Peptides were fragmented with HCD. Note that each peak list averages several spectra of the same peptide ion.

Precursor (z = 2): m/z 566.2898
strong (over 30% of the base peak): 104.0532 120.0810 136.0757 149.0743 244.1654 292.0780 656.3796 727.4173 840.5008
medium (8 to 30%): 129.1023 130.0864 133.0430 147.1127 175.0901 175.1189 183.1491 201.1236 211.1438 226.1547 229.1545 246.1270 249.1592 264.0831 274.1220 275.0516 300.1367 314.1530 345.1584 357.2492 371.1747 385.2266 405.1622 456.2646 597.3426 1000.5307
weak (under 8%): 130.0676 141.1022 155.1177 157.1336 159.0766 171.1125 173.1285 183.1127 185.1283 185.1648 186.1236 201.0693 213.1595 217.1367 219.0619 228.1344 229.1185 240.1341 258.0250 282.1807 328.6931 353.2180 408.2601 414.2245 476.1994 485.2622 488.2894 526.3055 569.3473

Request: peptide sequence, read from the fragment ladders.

Taking the precursor at m/z 566.2898 with its charge of 2+, we get a neutral mass of 1130.565 Da.

y series, reading in from the C-terminus, initial value water plus a proton (19.018):
y1 147.1127: +128.0949 = K
y2 244.1654: +97.0527 = P
y3 357.2492: +113.0838 = L/I
y4 488.2894: +131.0402 = M
y6 656.3796: +168.0902 = a gap that fits A + P (order open)
y7 727.4173: +71.0377 = A
y8 840.5008: +113.0835 = L/I
y? 1000.5307: +160.0299 = a gap that fits C + G (order open)
Delta (MH+ - last y): 131.04 = M

We read the b series from the N-terminus, starting from a proton (1.007):
b? 292.0780: +291.0707 = an unresolved gap
b? 405.1622: +113.0842 = L/I
b? 476.1994: +71.0372 = A

Putting the steps together: M<gap 160.0299>LA<gap 168.0902>MLPK. This is not a full sequence. Any L could be I.

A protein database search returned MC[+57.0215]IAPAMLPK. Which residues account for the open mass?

C[+57.0215] weighs 160.031, for the gap of 160.0299.
PA weighs 168.090, for the gap of 168.0902.
Calculated mass 1130.565 Da; observed 1130.565 Da.

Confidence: 99%
Ion assignments: 292.08 (b2) | 104.05 (M immonium) | 244.17 (y2) | 656.38 (y6) | 727.42 (y7) | 840.50 (y8) | 300.14 (internal-PAM) | 246.13 (internal-C[+57.0215]I-CO) | 264.08 (a2) | 129.10 (y1-H2O) | 147.11 (y1) | 405.16 (b3) | 183.15 (internal-LP-CO) | 274.12 (internal-C[+57.0215]I) | 357.25 (y3) | 130.09 (y1-NH3) | 345.16 (internal-C[+57.0215]IA) | 226.15 (y2-H2O) | 371.17 (internal-APAM) | 133.04 (C(cam) immonium) | 211.14 (internal-LP) | 1000.53 (y9) | 353.22 (internal-IAPA) | 488.29 (y4) | 157.13 (internal-IA-CO) | 185.13 (internal-IA) | 240.13 (internal-APA) | 476.20 (b4) | 328.69 (y6^2) | 282.18 (internal-IAP)